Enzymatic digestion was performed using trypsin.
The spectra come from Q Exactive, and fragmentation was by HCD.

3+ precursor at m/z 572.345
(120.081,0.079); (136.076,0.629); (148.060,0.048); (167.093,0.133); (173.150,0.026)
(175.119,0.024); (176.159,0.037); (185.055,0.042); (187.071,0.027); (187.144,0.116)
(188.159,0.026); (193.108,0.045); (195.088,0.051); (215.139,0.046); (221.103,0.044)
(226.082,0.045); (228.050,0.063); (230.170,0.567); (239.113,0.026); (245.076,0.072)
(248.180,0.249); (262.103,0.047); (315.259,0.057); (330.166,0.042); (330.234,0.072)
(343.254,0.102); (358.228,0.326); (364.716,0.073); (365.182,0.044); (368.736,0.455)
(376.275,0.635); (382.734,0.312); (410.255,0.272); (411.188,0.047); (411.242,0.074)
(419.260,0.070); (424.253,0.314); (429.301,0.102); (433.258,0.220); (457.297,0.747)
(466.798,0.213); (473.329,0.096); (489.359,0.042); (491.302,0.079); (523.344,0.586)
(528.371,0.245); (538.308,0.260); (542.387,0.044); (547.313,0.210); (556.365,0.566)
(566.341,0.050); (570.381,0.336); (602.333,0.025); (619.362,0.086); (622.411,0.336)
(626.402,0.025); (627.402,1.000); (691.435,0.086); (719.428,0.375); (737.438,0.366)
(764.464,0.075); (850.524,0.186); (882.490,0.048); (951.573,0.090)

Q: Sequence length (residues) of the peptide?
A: Number of residues: 11.

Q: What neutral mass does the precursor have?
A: In daltons, 1714.013, from (m/z − 1.00728) × 3.

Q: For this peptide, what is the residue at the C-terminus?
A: Lysine (K)

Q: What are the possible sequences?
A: [TMT6plex]-QVLGHTLDVFK[TMT6plex] [near certain]

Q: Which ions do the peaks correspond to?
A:
120.08 → imm(F)
167.09 → int GH-CO
187.14 → int TL-CO
195.09 → int GH
215.14 → int TL
221.10 → int HT-H2O
230.17 → intact tag
239.11 → int HT
330.17 → int TLD
330.23 → a1
358.23 → b1
376.28 → y1
382.73 → b5 2+
424.25 → b6-H2O 2+
429.30 → a2
433.26 → b6 2+
457.30 → b2
523.34 → y2
538.31 → b8-H2O 2+
542.39 → a3
547.31 → b8 2+
566.34 → precursor-H2O 3+
570.38 → b3
622.41 → y3
627.40 → b4
719.43 → y4-H2O
737.44 → y4
764.46 → b5
850.52 → y5
951.57 → y6

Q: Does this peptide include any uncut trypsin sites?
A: Count: 0.

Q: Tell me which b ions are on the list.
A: b1, b2, b3, b4, b5, b6 and b8.